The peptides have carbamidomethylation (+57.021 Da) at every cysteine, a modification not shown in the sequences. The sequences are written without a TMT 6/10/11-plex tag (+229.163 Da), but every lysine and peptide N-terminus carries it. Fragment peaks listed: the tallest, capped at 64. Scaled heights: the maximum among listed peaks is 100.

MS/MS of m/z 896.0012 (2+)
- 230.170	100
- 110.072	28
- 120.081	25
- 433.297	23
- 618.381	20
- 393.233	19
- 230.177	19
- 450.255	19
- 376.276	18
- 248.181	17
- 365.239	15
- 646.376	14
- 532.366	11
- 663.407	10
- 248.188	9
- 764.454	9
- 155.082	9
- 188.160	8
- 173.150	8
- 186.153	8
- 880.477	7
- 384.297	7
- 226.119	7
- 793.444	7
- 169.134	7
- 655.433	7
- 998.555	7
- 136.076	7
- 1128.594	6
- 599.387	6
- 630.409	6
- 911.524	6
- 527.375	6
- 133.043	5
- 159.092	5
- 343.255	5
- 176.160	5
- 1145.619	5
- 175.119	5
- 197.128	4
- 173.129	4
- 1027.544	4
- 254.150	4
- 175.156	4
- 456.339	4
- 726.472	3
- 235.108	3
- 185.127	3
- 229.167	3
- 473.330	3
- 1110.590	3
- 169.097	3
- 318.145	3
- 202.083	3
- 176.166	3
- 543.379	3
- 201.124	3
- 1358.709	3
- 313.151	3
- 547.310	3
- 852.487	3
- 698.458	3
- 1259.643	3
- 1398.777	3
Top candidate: YGPVFSFTMVGK
Estimated confidence: near certain
Alternatives: -
Chemical formula: C80[13C]8H133N15[15N]2O20S
Theoretical neutral mass: 1789.9843 Da
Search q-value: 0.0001
Source protein: Lanosterol 14-alpha demethylase (CYP51A1, Q16850)
Protein's organism: Homo sapiens
Observed mass: 1789.988 Da
Residues the ladder does not order: none
Interpreted peaks:
ion	m/z
immonium F	120.081
immonium Y	136.076
cleaved tag	230.170
int. GPV	254.150
a1	365.239
y1	376.276
b1	393.233
y2	433.297
b2	450.255
y3	532.366
b3	547.310
a4	618.381
b4	646.376
y4	663.407
y5	764.454
b5	793.444
a6	852.487
b6	880.477
y6	911.524
y7	998.555
b7	1027.544
b8-H2O	1110.590
b8	1128.594
y8	1145.619
b9	1259.643
b10	1358.709
y11	1398.777

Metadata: Species: Homo sapiens. The sample: run type: fraction series; material: cells; fraction: 8. The digest was prepared with trypsin. For these measurements the instrument was Q Exactive HF and fragmentation was done by HCD.